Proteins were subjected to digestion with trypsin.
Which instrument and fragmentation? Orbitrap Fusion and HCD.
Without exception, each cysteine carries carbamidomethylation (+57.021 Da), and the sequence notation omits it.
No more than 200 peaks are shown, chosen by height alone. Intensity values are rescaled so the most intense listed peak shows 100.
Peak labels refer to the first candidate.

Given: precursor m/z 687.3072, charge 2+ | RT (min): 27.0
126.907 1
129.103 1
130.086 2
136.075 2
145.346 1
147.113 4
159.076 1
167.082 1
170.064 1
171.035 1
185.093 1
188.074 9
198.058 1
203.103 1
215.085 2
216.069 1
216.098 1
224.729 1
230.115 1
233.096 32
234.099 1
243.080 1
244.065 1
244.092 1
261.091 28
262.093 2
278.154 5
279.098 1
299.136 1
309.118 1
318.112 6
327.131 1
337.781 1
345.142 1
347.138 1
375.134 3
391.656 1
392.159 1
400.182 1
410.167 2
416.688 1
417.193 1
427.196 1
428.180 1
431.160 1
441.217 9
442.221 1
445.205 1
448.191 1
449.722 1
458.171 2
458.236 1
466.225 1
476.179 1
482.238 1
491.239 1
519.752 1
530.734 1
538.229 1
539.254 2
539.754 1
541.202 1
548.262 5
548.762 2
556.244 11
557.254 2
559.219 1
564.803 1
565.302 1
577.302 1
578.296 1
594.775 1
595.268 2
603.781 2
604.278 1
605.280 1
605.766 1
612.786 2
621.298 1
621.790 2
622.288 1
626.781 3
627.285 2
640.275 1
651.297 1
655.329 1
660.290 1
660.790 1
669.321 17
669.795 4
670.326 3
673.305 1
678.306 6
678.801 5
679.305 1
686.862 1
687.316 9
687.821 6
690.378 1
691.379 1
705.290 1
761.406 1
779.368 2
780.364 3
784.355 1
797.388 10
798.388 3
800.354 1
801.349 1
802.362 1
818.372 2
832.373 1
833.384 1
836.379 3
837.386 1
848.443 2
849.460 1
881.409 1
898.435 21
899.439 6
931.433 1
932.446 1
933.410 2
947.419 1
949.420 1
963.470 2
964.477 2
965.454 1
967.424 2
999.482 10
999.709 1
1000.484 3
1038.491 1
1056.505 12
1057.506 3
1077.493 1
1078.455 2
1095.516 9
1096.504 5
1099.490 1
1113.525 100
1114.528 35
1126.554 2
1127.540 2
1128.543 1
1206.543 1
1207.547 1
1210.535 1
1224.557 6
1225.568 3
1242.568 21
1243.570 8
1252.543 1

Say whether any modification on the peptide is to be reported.
No reportable modification.

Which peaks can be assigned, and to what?
129.103 is y1-H2O+, 130.086 is y1-NH3+, 136.075 is Imm-Y, 147.113 is y1+, 159.076 is internal GT, 185.093 is internal TT-H2O, 203.103 is internal TT, 216.098 is internal GGT, 230.115 is internal TQ, 233.096 is a2+, 234.099 is a2+ 13C, 243.080 is b2-H2O+, 244.092 is internal EGG, 261.091 is b2+, 262.093 is b2+ 13C, 278.154 is y2+, 279.098 is internal DY, 318.112 is b3+, 345.142 is internal EGGT, 347.138 is a4+, 375.134 is b4+, 441.217 is y3+, 442.221 is y3+ 13C, 449.722 is y7++, 458.171 is b5-H2O+, 476.179 is b5+, 491.239 is y8-H2O++, 519.752 is y9-H2O++, 538.229 is y4-H2O+, 548.262 is y10-H2O++, 548.762 is y10-H2O++ 13C, 556.244 is y4+, 559.219 is b6-H2O+, 612.786 is y11-H2O++, 621.790 is y11++, 622.288 is y11++ 13C, 678.306 is p-H2O++, 678.801 is p-H2O++ 13C, 679.305 is p-H2O++ 13C2, 705.290 is b7+, 780.364 is y6-NH3+, 797.388 is y6+, 798.388 is y6+ 13C, 818.372 is b8+, 881.409 is y7-NH3+, 898.435 is y7+, 899.439 is y7+ 13C, 999.482 is y8+, 1000.484 is y8+ 13C, 1038.491 is y9-H2O+, 1056.505 is y9+, 1057.506 is y9+ 13C, 1078.455 is b10-H2O+, 1095.516 is y10-H2O+, 1096.504 is y10-NH3+, 1113.525 is y10+, 1114.528 is y10+ 13C, 1224.557 is y11-H2O+, 1225.568 is y11-H2O+ 13C, 1242.568 is y11+, 1243.570 is y11+ 13C

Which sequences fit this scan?
MEGGTTQLDYMK
Match probability: 0.99

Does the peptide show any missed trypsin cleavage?
No missed cleavages.

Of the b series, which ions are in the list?
b2, b3, b4, b5, b7 and b8.